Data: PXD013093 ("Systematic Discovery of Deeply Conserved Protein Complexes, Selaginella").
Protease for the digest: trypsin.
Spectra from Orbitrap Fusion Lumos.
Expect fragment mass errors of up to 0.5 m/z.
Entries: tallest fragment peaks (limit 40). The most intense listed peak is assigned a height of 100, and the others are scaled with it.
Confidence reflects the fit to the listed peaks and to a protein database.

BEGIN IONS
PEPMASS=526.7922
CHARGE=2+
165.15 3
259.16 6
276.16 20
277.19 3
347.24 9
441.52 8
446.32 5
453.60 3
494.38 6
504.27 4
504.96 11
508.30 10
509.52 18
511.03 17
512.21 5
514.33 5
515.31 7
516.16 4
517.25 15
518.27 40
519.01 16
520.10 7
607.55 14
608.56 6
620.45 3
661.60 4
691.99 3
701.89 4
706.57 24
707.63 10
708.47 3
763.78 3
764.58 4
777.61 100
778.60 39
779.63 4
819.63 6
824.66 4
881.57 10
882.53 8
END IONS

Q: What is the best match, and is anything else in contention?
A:
1) FQAVIEAFK	firm, 99%

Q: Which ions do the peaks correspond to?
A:
777.61,y7
518.27,parent-H2O^2+
778.60,y7 iso1
706.57,y6
276.16,b2
607.55,y5
707.63,y6 iso1
347.24,b3
494.38,y4
259.16,b2-NH3
608.56,y5 iso1
446.32,b4

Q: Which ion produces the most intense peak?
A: What appears at m/z 777.61 is y7, namely the last 7 residues (AVIEAFK), charge 1+.